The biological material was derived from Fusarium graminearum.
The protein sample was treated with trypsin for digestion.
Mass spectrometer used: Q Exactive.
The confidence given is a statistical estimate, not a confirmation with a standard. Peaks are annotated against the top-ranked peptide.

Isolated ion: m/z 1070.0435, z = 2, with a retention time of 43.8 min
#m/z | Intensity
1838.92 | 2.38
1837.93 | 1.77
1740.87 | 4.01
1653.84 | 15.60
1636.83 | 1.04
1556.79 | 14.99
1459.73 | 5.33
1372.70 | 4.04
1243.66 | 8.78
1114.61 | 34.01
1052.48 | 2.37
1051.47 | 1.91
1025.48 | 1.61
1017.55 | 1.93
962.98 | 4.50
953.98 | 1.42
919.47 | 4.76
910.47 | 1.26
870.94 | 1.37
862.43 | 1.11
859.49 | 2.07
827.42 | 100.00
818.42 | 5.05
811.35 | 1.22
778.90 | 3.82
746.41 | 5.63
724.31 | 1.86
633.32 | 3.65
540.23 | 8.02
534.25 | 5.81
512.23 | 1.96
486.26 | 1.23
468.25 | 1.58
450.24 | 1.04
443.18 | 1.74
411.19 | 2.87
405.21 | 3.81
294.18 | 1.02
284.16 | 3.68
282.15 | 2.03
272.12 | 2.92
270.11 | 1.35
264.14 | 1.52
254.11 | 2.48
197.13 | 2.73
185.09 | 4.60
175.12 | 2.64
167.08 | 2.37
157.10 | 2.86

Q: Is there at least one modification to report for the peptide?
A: No.

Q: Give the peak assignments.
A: 157.10: internal SP-CO, 167.08: internal SP-H2O, 175.12: y1+, 185.09: internal SP, 197.13: b2-H2O+, 254.11: internal SPS-H2O, 264.14: internal PSP-H2O, 272.12: internal SPS, 282.15: internal PSP, 284.16: b3-H2O+, 405.21: y3+, 411.19: internal PPSE, 443.18: internal PSEE, 468.25: b5-H2O+, 486.26: b5+, 534.25: y4+, 540.23: internal PPSEE, 633.32: y5+, 746.41: y6+, 778.90: y14++, 818.42: y15-H2O++, 827.42: y15++, 859.49: y7+, 862.43: y16-NH3++, 870.94: y16++, 910.47: y17-H2O++, 919.47: y17++, 953.98: y18-H2O++, 962.98: y18++, 1025.48: b10+, 1114.61: y10+, 1243.66: y11+, 1372.70: y12+, 1459.73: y13+, 1556.79: y14+, 1653.84: y15+, 1740.87: y16+, 1837.93: y17+, 1838.92: y17+ M+1

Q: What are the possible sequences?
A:
1. LTSPSPPSEEPGTILVETER: firm

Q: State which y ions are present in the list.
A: y1, y3, y4, y5, y6, y7, y10, y11, y12, y13, y14, y15, y16, y17 and y18.

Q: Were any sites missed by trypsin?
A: No site was missed.

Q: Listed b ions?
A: b5 and b10.

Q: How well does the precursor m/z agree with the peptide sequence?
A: Error -0.9 ppm vs. calculated m/z 1070.0444.